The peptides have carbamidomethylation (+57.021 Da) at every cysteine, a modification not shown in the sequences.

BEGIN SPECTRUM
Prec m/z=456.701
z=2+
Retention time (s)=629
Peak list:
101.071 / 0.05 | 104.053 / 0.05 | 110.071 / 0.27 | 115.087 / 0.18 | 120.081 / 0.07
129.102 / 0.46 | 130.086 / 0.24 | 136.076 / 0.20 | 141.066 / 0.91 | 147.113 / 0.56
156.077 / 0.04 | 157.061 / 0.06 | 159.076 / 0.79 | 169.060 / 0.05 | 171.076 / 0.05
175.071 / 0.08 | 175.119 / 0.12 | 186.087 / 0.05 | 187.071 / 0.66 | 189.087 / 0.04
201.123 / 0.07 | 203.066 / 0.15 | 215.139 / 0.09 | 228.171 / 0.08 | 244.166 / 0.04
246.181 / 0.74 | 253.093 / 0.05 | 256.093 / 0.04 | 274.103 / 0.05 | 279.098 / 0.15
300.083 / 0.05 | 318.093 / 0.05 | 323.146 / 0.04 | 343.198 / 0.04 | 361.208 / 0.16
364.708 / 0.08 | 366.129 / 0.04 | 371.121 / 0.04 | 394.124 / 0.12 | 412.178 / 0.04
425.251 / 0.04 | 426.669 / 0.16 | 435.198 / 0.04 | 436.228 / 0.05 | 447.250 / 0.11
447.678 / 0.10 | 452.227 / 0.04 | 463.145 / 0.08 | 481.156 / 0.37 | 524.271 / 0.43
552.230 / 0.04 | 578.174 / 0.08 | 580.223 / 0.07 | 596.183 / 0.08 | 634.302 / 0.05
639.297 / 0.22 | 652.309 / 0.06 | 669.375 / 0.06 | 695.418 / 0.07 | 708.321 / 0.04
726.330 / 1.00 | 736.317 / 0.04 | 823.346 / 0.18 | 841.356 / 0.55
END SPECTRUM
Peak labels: y1 = 147.113; y2 = 246.181; y3 = 361.208; y4 = 524.271; y5 = 639.297; y6 = 726.330; y7 = 841.356; b2 = 187.071; b3 = 274.103; y1-H2O = 129.102; y1-NH3 = 130.086; y2-H2O = 228.171; y3-H2O = 343.198; y6-H2O = 708.321; y7-H2O = 823.346; y7-H2O++ = 412.178; b2-H2O = 169.060; b3-H2O = 256.093; b4-H2O = 371.121; a2 = 159.076; internal-DS-CO = 175.071; internal-DS = 203.066; internal-DY = 279.098; internal-DSD-H2O = 300.083; internal-DSD = 318.093; internal-SDY = 366.129; internal-DYD = 394.124; internal-DSDY = 481.156; imm(Y) = 136.076
Best candidate: ADSDYDVK, 99%
Molecular formula: C38H57N9O17
Monoisotopic mass: 911.3872 Da
Intensity explained: 69%
Observed mass: 911.387 Da

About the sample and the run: The protease used was trypsin. Fragmentation was carried out by HCD, with Orbitrap Exploris 480 as the instrument.